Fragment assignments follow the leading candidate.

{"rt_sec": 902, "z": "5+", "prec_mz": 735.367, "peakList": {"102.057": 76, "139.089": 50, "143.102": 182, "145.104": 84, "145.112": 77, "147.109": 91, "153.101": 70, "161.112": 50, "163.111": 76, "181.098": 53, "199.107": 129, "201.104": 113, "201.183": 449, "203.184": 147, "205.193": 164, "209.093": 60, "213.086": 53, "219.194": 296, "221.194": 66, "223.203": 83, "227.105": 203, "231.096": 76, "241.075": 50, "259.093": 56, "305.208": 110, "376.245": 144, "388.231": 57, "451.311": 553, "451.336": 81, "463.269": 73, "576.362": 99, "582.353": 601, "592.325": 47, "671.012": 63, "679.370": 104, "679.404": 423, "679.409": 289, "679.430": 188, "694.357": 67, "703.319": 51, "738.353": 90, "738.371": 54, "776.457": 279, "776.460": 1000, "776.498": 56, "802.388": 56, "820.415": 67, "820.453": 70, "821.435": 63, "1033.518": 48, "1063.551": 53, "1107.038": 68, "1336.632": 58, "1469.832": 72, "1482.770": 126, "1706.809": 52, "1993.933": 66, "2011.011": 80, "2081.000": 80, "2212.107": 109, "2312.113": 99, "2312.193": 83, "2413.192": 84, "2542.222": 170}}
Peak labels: y1 = 451.311 | y2 = 582.353 | y3 = 679.409 | y4 = 776.460 | b1 = 376.245 | b3 = 576.362 | b5 = 820.415 | b8 = 1482.770 | b12 = 2011.011 | b12+++ = 671.012 | b14++ = 1107.038 | b14+++ = 738.371 | b15 = 2312.193 | b16 = 2413.192 | b17 = 2542.222 | intact tag = 305.208
Leading candidate: [iTRAQ8plex]-ASLEDK[iTRAQ8plex]DDERNEAMVTEEPEPPMK[iTRAQ8plex] (99%)
Intensity explained: 41%
Cleavages seen: 13 of 23
Observed mass: 3671.799 Da
Residues whose order the peaks leave open: S2-L3, E4-D5, K6-D8, E9-E12, A13-M14, E18-E20

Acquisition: Source species: Arachis hypogaea. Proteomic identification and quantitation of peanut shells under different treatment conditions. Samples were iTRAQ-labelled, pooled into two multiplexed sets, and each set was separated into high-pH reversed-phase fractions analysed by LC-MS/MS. The sample: run type: fraction series; material: shell; extract: high-pH reversed-phase peptide fraction; itraq channels: mixed treatment conditions. Cleaved with trypsin. Spectra from TripleTOF 5600.